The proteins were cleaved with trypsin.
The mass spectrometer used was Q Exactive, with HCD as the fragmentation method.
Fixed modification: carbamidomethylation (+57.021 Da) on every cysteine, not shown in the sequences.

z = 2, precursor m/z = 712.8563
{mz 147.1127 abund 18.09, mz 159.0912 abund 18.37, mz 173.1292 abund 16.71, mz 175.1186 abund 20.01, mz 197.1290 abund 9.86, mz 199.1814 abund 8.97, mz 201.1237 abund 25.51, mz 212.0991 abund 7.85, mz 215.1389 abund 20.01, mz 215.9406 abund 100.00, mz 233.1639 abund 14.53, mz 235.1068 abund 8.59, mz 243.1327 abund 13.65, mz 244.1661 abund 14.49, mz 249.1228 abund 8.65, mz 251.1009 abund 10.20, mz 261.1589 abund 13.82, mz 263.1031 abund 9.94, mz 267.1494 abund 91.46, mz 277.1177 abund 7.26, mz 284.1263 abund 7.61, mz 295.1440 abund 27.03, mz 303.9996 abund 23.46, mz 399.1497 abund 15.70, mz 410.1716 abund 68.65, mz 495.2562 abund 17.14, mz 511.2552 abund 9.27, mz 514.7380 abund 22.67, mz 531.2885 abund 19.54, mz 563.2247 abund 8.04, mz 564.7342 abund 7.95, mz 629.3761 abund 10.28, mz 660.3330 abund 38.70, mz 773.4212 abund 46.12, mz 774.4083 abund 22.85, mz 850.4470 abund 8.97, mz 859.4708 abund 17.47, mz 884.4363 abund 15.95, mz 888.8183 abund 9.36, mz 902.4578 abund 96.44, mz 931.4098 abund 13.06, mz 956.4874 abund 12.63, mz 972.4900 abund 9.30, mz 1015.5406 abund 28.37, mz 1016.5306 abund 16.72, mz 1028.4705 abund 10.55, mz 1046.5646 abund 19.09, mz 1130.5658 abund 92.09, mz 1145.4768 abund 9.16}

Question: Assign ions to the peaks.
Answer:
y1: 175.1186
y4: 531.2885
y5: 660.3330
y6: 773.4212
y7: 902.4578
y8: 1015.5406
y9: 1130.5658
b2: 295.1440
b3: 410.1716
a2: 267.1494
int. IE-CO: 215.1389
int. FD-CO: 235.1068
int. IE: 243.1327
int. FD: 263.1031

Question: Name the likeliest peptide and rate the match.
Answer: FFDIELENLER
Match confidence: very high

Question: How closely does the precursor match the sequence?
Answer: We calculate m/z 712.8564, so the error is -0.2 ppm.

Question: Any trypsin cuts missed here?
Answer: The peptide contains none.

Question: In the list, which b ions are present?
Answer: b2 and b3.